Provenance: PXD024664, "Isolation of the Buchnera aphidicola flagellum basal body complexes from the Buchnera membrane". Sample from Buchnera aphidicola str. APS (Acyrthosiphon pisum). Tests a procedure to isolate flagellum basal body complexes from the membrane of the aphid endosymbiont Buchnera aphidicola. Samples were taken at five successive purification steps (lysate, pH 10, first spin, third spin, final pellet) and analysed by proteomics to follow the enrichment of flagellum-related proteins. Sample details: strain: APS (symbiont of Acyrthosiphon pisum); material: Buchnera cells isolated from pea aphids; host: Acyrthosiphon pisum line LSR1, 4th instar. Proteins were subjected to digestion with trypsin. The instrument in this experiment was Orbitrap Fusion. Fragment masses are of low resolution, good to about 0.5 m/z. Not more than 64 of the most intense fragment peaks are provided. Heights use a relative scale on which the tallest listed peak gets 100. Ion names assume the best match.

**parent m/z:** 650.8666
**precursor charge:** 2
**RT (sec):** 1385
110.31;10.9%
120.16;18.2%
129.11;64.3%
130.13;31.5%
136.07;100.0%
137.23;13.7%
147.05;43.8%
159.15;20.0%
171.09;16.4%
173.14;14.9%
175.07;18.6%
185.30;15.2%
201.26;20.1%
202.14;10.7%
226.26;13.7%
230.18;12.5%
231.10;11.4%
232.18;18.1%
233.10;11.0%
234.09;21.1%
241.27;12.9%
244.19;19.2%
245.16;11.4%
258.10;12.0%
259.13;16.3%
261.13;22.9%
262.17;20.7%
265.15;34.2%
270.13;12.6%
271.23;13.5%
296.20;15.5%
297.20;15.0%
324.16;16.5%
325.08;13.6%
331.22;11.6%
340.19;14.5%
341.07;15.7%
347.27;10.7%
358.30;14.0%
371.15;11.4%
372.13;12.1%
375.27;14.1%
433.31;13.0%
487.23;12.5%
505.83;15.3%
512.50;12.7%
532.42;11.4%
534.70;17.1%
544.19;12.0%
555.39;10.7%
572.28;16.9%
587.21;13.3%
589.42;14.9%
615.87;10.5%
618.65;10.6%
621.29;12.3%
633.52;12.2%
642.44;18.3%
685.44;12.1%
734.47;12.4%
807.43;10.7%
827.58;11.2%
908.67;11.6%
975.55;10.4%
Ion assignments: 147.05: y1 +K, 375.27: y3 +ID, 621.29: y5 +FV, 734.47: y6 +L, 331.22: b3 +KSD, 827.58: b7, 129.11: y1-H2O, 120.16: imm F
Peptide call: KSDHVLFVIDK
Confidence in the match: confident, 99%
Mods: none; Calculated monoisotopic mass: 1299.7187 Da; Protein match: tRNA modification GTPase MnmE (mnmE, P57132); Order not shown by the fragments: K1-D3, H4-V5, I9-D10